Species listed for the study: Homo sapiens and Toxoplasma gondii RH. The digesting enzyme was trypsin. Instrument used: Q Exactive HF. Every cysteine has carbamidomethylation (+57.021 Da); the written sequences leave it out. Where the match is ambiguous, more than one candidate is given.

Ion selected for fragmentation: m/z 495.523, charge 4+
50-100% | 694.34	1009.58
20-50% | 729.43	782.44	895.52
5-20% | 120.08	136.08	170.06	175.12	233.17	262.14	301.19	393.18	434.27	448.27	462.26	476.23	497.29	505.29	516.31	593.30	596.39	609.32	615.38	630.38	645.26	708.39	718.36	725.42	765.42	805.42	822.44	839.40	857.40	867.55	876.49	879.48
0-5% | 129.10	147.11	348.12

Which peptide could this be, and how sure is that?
{"KRPTLEGLNIYTVTMDK": 0.99}

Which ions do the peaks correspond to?
129.10 y1-H2O | 136.08 imm. Y | 147.11 y1 | 262.14 y2 | 348.12 int TMD | 393.18 y3 | 448.27 b8 2+ | 505.29 b9 2+ | 593.30 y5 | 596.39 b5 | 694.34 y6 | 708.39 b6-NH3 | 725.42 b6 | 765.42 b7-NH3 | 782.44 b7 | 839.40 y7-H2O | 857.40 y7 | 867.55 a8 | 895.52 b8 | 1009.58 b9

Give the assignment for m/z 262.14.
m/z 262.14 represents y2, namely the last 2 residues (DK), charge 1+.

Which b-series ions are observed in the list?
b5, b6, b7, b8 and b9.